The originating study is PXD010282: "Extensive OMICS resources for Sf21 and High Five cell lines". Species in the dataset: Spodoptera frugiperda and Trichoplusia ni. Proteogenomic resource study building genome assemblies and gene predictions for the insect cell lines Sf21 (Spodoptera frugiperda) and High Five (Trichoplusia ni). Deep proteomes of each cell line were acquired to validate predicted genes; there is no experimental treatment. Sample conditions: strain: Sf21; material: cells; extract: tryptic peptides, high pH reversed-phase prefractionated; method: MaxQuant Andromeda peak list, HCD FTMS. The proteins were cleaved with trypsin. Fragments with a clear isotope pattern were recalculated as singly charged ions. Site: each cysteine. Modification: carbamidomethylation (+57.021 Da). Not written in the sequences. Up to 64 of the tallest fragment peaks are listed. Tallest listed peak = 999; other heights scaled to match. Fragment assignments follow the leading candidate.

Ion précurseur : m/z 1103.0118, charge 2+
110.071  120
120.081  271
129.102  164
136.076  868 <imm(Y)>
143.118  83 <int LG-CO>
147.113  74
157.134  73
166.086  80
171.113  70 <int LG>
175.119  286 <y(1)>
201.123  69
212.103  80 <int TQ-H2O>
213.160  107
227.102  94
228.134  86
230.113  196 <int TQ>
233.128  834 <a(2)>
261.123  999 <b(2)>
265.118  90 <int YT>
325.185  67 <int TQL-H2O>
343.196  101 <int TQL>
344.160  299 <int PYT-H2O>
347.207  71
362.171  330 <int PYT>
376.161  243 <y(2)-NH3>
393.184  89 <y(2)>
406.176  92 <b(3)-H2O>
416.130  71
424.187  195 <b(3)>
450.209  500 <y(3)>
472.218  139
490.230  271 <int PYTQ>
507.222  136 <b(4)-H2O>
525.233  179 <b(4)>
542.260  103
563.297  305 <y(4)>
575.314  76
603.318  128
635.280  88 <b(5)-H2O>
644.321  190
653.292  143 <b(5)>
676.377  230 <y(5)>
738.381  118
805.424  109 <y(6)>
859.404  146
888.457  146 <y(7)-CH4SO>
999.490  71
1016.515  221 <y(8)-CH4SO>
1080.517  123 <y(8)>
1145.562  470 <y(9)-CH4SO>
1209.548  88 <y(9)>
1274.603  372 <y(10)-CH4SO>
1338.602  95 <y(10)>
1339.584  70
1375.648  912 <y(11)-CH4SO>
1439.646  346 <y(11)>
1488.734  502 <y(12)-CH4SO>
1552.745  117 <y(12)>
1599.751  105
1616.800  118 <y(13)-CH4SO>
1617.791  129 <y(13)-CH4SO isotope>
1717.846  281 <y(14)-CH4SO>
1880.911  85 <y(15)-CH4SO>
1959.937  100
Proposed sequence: YPYTQLTEEQM[Oxidation]ELLGW[Dioxidation]R
Certainty: 0.90
Formula: C98H145N23O33S
Theoretical neutral mass: 2204.0096 Da
Error: -0.2 ppm
Intensity explained: 81%
Taxon: Spodoptera frugiperda
Neutral mass: 2204.009 Da
Order taken from the database: Y1-P2, Q10-M11